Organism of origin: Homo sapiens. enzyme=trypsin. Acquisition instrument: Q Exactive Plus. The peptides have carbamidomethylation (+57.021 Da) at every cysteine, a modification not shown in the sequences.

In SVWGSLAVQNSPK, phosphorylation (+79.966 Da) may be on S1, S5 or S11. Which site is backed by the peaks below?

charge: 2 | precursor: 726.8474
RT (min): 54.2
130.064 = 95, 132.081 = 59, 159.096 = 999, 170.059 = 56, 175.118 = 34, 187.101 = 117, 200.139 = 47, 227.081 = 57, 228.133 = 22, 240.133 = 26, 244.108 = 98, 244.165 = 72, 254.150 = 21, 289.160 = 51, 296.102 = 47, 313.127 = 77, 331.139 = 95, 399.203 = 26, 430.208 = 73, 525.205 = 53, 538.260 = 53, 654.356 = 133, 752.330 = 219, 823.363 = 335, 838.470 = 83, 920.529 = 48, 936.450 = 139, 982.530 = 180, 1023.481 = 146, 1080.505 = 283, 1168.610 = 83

With the modification on S11 there is a fit to y(6) at 752.330, y(7) at 823.363 and y(8) at 936.450; with it on S5 there is not. S11, not S1, is consistent with y(6) at 752.330, y(7) at 823.363 and y(10) at 1080.505. The site is S11: SVWGSLAVQNS(+79.97)PK.

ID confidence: high, 99%
Annotation:
244.165	y(2)
525.205	y(4)
752.330	y(6)
823.363	y(7)
936.450	y(8)
1023.481	y(9)
1080.505	y(10)
430.208	b(4)
654.356	y(6)-H3PO4
838.470	y(8)-H3PO4
982.530	y(10)-H3PO4
1168.610	y(11)-H3PO4
200.139	int(VQ-CO)
228.133	int(VQ)
244.108	int(WG)
313.127	int(WGS-H2O)
331.139	int(WGS)